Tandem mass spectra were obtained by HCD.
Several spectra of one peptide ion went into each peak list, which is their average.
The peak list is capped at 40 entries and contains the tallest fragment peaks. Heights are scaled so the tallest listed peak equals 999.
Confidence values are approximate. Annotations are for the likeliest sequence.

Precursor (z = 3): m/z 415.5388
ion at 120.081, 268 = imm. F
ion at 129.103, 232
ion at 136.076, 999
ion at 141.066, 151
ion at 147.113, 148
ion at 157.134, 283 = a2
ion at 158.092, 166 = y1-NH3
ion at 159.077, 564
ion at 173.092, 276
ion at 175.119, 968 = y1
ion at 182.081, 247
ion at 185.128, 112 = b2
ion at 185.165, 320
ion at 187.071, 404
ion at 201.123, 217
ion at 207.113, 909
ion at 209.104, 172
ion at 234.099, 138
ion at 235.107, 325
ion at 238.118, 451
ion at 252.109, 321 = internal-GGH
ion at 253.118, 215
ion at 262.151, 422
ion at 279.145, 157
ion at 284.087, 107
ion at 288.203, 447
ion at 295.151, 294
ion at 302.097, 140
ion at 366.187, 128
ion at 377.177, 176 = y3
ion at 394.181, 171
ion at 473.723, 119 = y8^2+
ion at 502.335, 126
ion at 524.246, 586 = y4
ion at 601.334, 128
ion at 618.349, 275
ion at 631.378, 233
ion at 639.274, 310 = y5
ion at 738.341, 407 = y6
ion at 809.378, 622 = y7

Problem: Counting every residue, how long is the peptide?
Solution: Its length is 12 residues.

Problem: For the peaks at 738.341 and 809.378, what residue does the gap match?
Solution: The observed gap, 71.037, agrees with the residue mass of alanine (A), 71.037.

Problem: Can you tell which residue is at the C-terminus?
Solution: R, that is, arginine.

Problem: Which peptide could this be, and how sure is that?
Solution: LAGGHAVDFSDR, 0.99

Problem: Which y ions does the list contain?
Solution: y1, y3, y4, y5, y6, y7 and y8.

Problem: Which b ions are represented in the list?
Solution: b2.

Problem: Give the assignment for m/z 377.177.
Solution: Peak at m/z 377.177, assigned y3: the last 3 residues (SDR), charge 1+.